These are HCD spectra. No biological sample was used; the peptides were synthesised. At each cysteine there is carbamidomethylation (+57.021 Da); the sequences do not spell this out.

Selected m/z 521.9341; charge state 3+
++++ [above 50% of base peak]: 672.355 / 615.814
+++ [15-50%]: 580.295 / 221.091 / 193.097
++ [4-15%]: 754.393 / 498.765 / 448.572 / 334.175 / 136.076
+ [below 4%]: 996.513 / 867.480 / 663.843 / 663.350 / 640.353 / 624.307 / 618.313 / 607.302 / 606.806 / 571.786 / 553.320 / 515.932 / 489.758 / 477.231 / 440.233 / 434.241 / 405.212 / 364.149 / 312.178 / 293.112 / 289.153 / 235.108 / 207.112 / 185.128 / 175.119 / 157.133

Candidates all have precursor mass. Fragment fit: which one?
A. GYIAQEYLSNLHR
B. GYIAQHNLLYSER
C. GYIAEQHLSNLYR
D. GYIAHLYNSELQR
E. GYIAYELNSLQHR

Answer: E, GYIAYELNSLQHR. Count the b and y ions that match: 8 for A, 7 for B, 7 for C, 7 for D and 16 for E.

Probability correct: 99%
Peak assignments: Imm-Y (136.076) | int(IA-CO) (157.133) | y1+ (175.119) | int(IA) (185.128) | a2+ (193.097) | int(AY-CO) (207.112) | b2+ (221.091) | int(AY) (235.108) | int(YE) (293.112) | y2+ (312.178) | b3+ (334.175) | int(AYE) (364.149) | b4+ (405.212) | y7++ (434.241) | y3+ (440.233) | y11+++ (448.572) | int(IAYE) (477.231) | y8-H2O++ (489.758) | y8++ (498.765) | p-H2O+++ (515.932) | y4+ (553.320) | y9-NH3++ (571.786) | y9++ (580.295) | y10-H2O++ (606.806) | y10-NH3++ (607.302) | y10++ (615.814) | y5+ (640.353) | y11-H2O++ (663.350) | y11-NH3++ (663.843) | y11++ (672.355) | y6+ (754.393) | y7+ (867.480) | y8+ (996.513)